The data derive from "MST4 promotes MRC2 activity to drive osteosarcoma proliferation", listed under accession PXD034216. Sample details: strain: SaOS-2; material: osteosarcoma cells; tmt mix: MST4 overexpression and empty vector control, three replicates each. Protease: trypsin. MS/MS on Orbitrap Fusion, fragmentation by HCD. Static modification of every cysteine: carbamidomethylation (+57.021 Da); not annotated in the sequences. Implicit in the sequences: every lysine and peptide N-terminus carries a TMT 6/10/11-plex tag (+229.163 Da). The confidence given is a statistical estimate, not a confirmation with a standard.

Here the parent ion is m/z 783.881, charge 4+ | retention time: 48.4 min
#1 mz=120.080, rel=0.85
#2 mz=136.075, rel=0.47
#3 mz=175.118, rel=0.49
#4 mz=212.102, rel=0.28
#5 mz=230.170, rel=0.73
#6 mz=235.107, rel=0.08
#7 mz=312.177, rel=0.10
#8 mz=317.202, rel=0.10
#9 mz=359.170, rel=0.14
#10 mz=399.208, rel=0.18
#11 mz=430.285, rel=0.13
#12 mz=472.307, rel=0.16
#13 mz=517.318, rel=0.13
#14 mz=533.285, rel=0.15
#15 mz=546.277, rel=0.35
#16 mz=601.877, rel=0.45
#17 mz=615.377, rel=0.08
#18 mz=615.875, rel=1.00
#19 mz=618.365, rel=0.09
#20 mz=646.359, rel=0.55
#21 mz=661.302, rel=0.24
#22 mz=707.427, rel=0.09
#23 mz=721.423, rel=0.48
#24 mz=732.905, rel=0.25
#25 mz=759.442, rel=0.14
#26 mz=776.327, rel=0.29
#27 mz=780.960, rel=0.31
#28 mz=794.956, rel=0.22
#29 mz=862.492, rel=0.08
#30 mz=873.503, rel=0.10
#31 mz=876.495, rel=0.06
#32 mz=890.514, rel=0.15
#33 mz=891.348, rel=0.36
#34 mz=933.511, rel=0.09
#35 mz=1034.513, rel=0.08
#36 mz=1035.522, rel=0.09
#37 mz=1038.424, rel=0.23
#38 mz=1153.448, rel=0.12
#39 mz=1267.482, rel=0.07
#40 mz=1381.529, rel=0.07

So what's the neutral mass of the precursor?
Multiplying (m/z − 1.00728) by 4 gives a neutral mass of 3131.495 Da.

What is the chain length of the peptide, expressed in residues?
22 residues.

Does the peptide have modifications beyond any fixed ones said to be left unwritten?
No, nothing to report.

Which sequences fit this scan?
SLSEINKPNFYNNDFDDDFSHR 99%

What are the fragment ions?
- imm F, 120.08
- imm Y, 136.08
- y1, 175.12
- internal-PN, 212.10
- whole tag, 230.17
- internal-FS, 235.11
- y2, 312.18
- b1, 317.20
- internal-PNF, 359.17
- y3, 399.21
- b2, 430.29
- internal-NK, 472.31
- b3, 517.32
- y4, 546.28
- b7²⁺, 615.88
- a4, 618.37
- b4, 646.36
- y5, 661.30
- b9²⁺, 721.42
- b5, 759.44
- y6, 776.33
- b10²⁺, 794.96
- b11²⁺, 876.50
- y7, 891.35
- b12²⁺, 933.51
- y8, 1038.42
- y9, 1153.45
- y10, 1267.48
- y11, 1381.53

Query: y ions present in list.
y1, y2, y3, y4, y5, y6, y7, y8, y9, y10 and y11.

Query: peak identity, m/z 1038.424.
The signal at m/z 1038.424 corresponds to y8, namely the last 8 residues (FDDDFSHR), charge 1+.